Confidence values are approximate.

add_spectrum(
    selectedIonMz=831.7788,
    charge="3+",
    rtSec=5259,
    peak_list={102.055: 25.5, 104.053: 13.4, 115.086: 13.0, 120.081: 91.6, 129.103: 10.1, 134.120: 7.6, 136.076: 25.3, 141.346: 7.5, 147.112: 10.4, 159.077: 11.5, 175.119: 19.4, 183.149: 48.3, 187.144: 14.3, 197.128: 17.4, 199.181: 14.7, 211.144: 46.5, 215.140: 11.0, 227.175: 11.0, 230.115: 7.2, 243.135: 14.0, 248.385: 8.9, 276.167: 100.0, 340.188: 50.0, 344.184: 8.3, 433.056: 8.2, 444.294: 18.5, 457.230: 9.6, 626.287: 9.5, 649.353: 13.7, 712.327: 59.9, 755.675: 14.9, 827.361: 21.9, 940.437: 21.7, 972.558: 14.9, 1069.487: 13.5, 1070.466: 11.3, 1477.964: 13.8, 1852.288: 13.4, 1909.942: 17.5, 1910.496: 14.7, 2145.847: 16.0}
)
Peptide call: ILYGTTLPLPLEIELDSSFDTR
Confidence: highly likely, 90%
Mods: none | Calculated mass: 2492.3050 Da | Mass error: +3.8 ppm | Explained intensity: 72% | Measured neutral mass: 2492.315 Da
Peak annotations:
y1	175.119
y2	276.167
y6	712.327
y7	827.361
y8	940.437
y9	1069.487
b2	227.175
b6	649.353
a2	199.181
int(GT)	159.077
int(LP-28)	183.149
int(TL-28)	187.144
int(TL-18)	197.128
int(LP)	211.144
int(TL)	215.140
int(LE)	243.135
int(PLE)	340.188
imm E	102.055
imm F	120.081
imm Y	136.076

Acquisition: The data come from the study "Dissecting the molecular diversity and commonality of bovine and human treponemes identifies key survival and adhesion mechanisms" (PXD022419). Recorded for this sample: material: cell pellet. Proteolytic enzyme: trypsin. Instrument | Q Exactive.